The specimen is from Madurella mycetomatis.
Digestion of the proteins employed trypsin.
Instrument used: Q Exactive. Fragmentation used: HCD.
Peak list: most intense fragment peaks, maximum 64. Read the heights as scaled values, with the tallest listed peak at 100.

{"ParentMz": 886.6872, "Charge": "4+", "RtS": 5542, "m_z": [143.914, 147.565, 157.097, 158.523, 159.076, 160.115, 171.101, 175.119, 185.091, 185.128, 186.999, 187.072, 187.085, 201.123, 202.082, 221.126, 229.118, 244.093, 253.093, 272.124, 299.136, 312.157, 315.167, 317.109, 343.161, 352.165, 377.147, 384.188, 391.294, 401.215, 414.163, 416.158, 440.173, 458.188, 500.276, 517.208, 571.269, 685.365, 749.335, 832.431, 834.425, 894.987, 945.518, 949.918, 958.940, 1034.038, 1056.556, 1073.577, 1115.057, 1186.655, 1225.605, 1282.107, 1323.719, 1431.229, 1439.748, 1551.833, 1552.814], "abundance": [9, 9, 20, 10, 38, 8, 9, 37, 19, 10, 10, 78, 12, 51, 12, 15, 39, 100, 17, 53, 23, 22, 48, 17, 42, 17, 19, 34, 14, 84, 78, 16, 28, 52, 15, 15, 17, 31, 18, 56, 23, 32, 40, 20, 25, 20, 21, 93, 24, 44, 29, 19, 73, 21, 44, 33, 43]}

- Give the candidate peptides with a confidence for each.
  1. DAGVDIIPSNDFAYYDHVLDHIQLFNAVPER (confidence 0.99)

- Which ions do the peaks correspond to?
  - 175.119: y1
- 401.215: y3
- 685.365: y6
- 832.431: y7
- 945.518: y8
- 1073.577: y9
- 1186.655: y10
- 1323.719: y11
- 1551.833: y13
- 1115.057: y18++
- 187.072: b2
- 244.093: b3
- 343.161: b4
- 458.188: b5
- 571.269: b6
- 384.188: y3-NH3
- 1056.556: y9-NH3
- 440.173: b5-H2O
- 159.076: a2
- 315.167: a4
- 157.097: int. GV
- 185.091: int. PS
- 201.123: int. DI-CO
- 202.082: int. SN
- 229.118: int. DI
- 253.093: int. DH
- 272.124: int. GVD
- 299.136: int. PSN
- 317.109: int. SND
- 352.165: int. DHV
- 377.147: int. NDF
- 414.163: int. PSND
- 416.158: int. YDH

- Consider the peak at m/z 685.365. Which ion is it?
  The peak at m/z 685.365 is assigned to y6, which represents the last 6 residues (NAVPER), charge 1+.

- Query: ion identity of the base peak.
  The ion b3 accounts for m/z 244.093: the first 3 residues (DAG), charge 1+.

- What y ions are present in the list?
  y1, y3, y6, y7, y8, y9, y10, y11, y13 and y18.

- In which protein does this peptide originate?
  5-methyltetrahydropteroyltriglutamate--homocysteine S-methyltransferase (MMYC01_210175, A0A175VRB1), residues 52 to 82.